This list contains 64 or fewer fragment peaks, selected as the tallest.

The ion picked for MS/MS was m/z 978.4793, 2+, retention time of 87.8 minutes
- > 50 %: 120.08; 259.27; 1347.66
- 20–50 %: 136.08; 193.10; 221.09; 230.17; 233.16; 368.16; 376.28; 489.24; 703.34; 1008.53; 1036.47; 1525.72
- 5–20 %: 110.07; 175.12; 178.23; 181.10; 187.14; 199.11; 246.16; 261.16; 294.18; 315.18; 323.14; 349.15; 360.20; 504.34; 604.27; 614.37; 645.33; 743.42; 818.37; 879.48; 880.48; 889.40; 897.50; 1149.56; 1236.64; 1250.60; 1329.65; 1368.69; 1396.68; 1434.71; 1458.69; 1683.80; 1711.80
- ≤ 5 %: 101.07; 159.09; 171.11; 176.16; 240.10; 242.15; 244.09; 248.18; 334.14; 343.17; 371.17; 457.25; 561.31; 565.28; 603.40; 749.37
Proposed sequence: GYFIQPTIFADVDENAR
Confidence: 0.99
Modified residues: none
Calculated monoisotopic mass: 1954.9425 Da
Backbone bonds with an ion: 14 of 16
Protein match: 1-pyrroline-5-carboxylate dehydrogenase (rocA, P39634)
Precursor neutral mass: 1954.944 Da
Order not fixed by the main ion series: G1-Y2, I4-Q5
Annotated peaks:
mz,ion
101.07,imm Q
120.08,imm F
136.08,imm Y
171.11,int PT-CO
175.12,y1+
181.10,int PT-H2O
193.10,a2+
199.11,int PT
221.09,b2+
233.16,int FI-CO
242.15,int IQ
244.09,int EN
246.16,y2+
261.16,int FI
334.14,int FAD
343.17,y3-NH3+
360.20,y3+
368.16,b3+
489.24,y4+
604.27,y5+
645.33,int PTIFAD
703.34,y6+
818.37,y7+
889.40,y8+
1036.47,y9+
1149.56,y10+
1250.60,y11+
1329.65,y12-H2O+
1347.66,y12+
1458.69,y13-NH3+

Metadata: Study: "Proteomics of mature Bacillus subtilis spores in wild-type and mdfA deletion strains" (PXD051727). The origin of the sample is Bacillus subtilis PY79. The sample: strain: PY79; material: mature spores; extract: high pH reversed-phase peptide fraction; fraction: 2. Proteolysis: trypsin. These spectra were measured on Orbitrap Fusion.